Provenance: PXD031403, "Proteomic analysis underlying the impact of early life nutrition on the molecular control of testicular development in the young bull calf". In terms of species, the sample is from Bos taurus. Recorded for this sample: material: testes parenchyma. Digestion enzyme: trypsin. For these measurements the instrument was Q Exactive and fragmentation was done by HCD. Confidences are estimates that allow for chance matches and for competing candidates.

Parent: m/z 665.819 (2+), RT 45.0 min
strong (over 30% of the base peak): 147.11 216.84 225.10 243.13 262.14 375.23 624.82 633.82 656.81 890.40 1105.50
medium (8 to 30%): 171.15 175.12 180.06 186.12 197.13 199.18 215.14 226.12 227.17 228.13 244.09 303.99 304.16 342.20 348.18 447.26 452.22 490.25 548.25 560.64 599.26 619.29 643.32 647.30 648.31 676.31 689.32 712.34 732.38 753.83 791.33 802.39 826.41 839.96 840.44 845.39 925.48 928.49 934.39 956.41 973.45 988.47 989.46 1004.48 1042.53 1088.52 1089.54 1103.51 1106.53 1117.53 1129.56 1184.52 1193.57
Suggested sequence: HSNLM[Oxidation]LEDLDK
Estimated probability: 99%
Modifications: oxidation on M5
Calculated mass: 1329.6235 Da
Observed mass: 1329.623 Da
Peak labels: 147.11 is y1 | 225.10 is b2 | 262.14 is y2 | 375.23 is y3 | 452.22 is b4 | 490.25 is y4 | 599.26 is b5 | 619.29 is y5 | 633.82 is precursor-64^2+ | 656.81 is precursor-18^2+ | 712.34 is b6 | 732.38 is y6 | 928.49 is y8-64 | 956.41 is b8 | 1042.53 is y9-64 | 1088.52 is y9-18 | 1106.53 is y9 | 1129.56 is y10-64 | 1184.52 is b10 | 1193.57 is y10